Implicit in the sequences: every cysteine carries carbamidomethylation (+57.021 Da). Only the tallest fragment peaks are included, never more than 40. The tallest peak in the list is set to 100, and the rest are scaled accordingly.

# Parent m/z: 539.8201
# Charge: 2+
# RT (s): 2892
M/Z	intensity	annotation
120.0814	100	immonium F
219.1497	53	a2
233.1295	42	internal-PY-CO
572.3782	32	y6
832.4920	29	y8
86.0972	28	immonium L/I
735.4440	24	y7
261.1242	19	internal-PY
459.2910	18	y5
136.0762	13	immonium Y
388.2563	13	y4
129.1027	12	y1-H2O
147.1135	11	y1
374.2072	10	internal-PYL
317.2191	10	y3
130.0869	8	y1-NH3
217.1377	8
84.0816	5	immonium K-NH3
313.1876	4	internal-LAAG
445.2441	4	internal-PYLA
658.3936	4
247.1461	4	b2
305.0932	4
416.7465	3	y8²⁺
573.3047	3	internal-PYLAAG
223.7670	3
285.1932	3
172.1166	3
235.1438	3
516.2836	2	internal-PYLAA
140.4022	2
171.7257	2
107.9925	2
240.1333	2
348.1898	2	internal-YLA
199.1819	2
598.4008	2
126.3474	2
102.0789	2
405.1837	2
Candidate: FVPYLAAGLK (confidence 0.99)
Formula: C54H83N11O12
Error: +3.1 ppm
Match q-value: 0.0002
From protein: Inosine-5'-monophosphate dehydrogenase (SMACR_02848, A0A8S8ZTT4)
Residues: 478-487
Stretches of unproven order: F1-V2, G8-L9

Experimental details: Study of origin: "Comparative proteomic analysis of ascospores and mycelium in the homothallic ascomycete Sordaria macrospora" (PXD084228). The biological source of the sample is Sordaria macrospora. Conditions of this sample: genotype: wild type; medium: SWG medium. Cleaved with trypsin. Instrument: Q Exactive HF; fragmentation: HCD.